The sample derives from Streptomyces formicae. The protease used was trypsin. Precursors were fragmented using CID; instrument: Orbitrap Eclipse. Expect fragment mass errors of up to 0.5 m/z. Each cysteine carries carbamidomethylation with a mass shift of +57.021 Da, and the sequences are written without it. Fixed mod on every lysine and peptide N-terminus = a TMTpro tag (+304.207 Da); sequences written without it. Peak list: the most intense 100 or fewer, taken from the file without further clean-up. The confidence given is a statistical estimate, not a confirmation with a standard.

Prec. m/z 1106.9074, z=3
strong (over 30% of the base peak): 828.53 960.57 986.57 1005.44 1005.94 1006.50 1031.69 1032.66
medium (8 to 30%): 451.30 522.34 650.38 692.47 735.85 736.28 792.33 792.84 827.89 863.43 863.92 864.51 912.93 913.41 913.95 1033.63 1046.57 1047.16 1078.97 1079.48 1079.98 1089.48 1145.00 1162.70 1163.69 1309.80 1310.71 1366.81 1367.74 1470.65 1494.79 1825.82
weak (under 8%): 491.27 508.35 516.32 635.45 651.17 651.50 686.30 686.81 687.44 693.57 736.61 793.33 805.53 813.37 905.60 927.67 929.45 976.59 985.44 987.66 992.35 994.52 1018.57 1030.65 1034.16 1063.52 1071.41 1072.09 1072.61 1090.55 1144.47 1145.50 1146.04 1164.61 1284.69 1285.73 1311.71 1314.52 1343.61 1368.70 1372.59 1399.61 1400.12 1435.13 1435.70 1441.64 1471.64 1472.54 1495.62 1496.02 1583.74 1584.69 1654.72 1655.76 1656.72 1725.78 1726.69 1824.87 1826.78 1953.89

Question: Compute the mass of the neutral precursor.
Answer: In daltons, 3317.700, from (m/z − 1.00728) × 3.

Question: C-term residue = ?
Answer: Lysine, i.e. K.

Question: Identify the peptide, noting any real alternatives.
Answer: WCPGCGDYAVLAAVQGFMPELGLAK, confident

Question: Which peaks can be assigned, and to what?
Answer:
- y1, 451.30
- y2, 522.34
- y3, 635.45
- y4, 692.47
- y7, 1031.69
- y7²⁺, 516.32
- y8, 1162.70
- y9, 1309.80
- y10, 1366.81
- y11, 1494.79
- b1, 491.27
- b10, 1470.65
- b10²⁺, 735.85
- b11, 1583.74
- b12, 1654.72
- b12²⁺, 827.89
- b13, 1725.78
- b13²⁺, 863.43
- b14, 1824.87
- b14²⁺, 913.41
- b16²⁺, 1005.94
- b17²⁺, 1079.48
- b18²⁺, 1145.00
- y4+i, 693.57
- y7+i, 1032.66
- y8+i, 1163.69
- y9+i, 1310.71
- y10+i, 1367.74
- b10+i, 1471.64
- y11+i, 1495.62
- b11+i, 1584.69
- b12+i, 1655.76
- b13+i, 1726.69
- b14+i, 1825.82

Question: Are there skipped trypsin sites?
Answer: Zero missed sites.